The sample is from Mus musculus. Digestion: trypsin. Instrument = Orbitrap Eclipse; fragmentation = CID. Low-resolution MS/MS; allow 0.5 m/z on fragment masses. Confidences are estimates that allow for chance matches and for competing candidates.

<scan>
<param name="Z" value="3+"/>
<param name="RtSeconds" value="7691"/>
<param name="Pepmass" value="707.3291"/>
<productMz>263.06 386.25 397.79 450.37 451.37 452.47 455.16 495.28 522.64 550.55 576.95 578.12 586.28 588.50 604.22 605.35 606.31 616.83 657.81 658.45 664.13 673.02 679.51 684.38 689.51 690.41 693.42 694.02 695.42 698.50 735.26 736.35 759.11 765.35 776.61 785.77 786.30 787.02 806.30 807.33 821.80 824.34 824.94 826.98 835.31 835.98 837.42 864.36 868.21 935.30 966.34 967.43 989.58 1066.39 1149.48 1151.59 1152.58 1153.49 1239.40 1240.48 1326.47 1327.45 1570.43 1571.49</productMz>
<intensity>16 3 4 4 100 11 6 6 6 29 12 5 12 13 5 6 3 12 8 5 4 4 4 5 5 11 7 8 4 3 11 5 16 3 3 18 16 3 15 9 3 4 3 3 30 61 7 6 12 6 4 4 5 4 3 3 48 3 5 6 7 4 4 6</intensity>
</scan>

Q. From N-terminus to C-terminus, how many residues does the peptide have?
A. A total of 15 residues.

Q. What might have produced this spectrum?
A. [Acetyl]-TLESMMAC[Carbamidomethyl]C[Carbamidomethyl]LSDEVK[TMTpro]
ID confidence: 0.99

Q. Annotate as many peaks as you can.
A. b3 at 386.25 | y4^2 at 397.79 | y1 at 451.37 | y1 M+1 at 452.47 | b4-H2O at 455.16 | y2 at 550.55 | b5-H2O at 586.28 | b5 at 604.22 | y8^2 at 657.81 | y3 at 679.51 | y9-H2O^2 at 684.38 | y9^2 at 693.42 | b6 at 735.26 | b6 M+1 at 736.35 | y10^2 at 759.11 | b13^2 at 785.77 | b7 at 806.30 | b7 M+1 at 807.33 | y11^2 at 824.34 | b14^2 at 835.31 | y12^2 at 868.21 | b8 at 966.34 | b10 at 1239.40 | b11 at 1326.47 | b11 M+1 at 1327.45 | b13 at 1570.43

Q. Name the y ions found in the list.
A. y1, y2, y3, y4, y8, y9, y10, y11 and y12.

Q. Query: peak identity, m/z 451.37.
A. m/z 451.37 = y1; the last residue (K), charge 1+.

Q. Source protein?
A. Guanine nucleotide-binding protein subunit alpha-11 (Gna11, P21278), residues 2 to 16.